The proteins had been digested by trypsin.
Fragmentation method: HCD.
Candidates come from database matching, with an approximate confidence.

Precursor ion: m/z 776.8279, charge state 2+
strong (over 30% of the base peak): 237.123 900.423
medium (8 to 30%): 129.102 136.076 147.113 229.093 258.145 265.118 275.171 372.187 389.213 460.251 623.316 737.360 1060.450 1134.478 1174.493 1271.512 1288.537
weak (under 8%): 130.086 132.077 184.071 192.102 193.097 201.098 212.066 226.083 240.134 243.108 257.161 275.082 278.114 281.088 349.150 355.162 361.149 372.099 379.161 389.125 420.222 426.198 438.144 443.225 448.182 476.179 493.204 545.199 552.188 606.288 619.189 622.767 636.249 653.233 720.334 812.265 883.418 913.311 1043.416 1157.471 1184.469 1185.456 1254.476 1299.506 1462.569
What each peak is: 129.102 = y1-H2O; 130.086 = y1-NH3; 136.076 = immonium Y; 147.113 = y1; 201.098 = int NN-CO; 229.093 = int NN; 237.123 = a2; 243.108 = int NQ; 257.161 = y2-H2O; 258.145 = y2-NH3; 265.118 = b2; 275.082 = int NC(cam); 275.171 = y2; 278.114 = int YN; 349.150 = int NYA; 361.149 = b3-H2O; 372.187 = y3-NH3; 379.161 = b3; 389.125 = int NNC(cam); 389.213 = y3; 438.144 = int NC(cam)Y; 443.225 = y4-NH3; 460.251 = y4; 476.179 = b4-NH3; 493.204 = b4; 552.188 = int YNNC(cam); 606.288 = y5-NH3; 623.316 = y5; 653.233 = b5; 720.334 = y6-NH3; 737.360 = y6; 900.423 = y7; 913.311 = b7-NH3; 1043.416 = y8-NH3; 1060.450 = y8; 1157.471 = y9-NH3; 1174.493 = y9; 1271.512 = y10-NH3; 1288.537 = y10
Candidate: TYNNC(cam)YNYANQK
Match probability: 0.99
Next best: none in contention
Mods: carbamidomethylation on C5
Mass error: +0.0 ppm
Matched intensity: 85%
Observed mass: 1551.641 Da